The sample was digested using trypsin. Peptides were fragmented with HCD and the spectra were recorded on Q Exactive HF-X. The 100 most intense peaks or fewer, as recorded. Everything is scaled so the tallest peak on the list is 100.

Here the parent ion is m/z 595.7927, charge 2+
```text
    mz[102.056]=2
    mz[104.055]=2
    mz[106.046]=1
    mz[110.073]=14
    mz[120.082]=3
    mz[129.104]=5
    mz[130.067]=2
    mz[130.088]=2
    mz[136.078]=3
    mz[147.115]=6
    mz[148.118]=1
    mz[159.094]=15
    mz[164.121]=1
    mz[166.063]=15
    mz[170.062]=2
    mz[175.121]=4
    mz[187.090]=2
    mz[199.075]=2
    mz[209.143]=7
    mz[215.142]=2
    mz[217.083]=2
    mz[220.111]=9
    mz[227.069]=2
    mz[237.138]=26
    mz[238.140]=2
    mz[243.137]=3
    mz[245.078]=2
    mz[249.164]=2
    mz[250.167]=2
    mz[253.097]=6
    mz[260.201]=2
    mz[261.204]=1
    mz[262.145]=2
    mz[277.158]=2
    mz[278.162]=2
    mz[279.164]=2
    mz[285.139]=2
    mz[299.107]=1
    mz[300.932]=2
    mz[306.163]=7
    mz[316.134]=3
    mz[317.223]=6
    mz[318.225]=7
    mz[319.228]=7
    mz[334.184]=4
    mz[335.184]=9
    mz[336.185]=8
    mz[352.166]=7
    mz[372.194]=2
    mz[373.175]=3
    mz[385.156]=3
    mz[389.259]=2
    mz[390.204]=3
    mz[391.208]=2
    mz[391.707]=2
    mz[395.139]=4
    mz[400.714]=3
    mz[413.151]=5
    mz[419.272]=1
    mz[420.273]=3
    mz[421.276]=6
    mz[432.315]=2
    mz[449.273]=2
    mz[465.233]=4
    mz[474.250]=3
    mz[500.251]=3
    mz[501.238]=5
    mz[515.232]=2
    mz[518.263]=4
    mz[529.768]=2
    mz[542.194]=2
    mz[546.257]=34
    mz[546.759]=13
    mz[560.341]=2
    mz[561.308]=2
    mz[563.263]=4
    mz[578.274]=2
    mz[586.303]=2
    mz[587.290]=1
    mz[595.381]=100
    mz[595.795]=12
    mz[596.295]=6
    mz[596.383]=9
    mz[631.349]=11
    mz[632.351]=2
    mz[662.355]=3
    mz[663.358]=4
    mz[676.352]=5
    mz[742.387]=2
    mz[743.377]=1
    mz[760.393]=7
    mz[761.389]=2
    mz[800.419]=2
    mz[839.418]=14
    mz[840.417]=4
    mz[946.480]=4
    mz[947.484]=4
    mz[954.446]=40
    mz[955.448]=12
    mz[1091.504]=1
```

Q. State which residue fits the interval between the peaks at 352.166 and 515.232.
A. The difference is 163.066, which corresponds to tyrosine (Y), residue mass 163.063.

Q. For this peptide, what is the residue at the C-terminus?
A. R, that is, arginine.

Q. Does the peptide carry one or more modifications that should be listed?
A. Nope.

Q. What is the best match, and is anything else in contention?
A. VHDYLQEMR
Match probability: 99%
Other candidates: none

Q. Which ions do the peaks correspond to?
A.
m/z 954.446: y_7
m/z 546.257: y_8²⁺
m/z 237.138: b_2
m/z 839.418: y_6
m/z 110.073: imm H
m/z 546.759: y_8²⁺ iso1
m/z 955.448: y_7 iso1
m/z 595.795: precursor²⁺
m/z 306.163: y_2
m/z 352.166: b_3
m/z 209.143: a_2
m/z 596.295: precursor²⁺ iso1
m/z 253.097: int(HD)
m/z 676.352: y_5
m/z 175.121: y_1
m/z 563.263: y_4
m/z 840.417: y_6 iso1
m/z 136.078: imm Y
m/z 277.158: int(YL)
m/z 102.056: imm E
m/z 249.164: int(YL-CO)
m/z 515.232: b_4
m/z 104.055: imm M
m/z 238.140: b_2 iso1
m/z 1091.504: y_8
Probably mixed in: IEFHTGDTLR (2+, m/z 594.81): b_2 243.137, y_3 389.259, y_5 561.308, y_6 662.355, y_8 946.480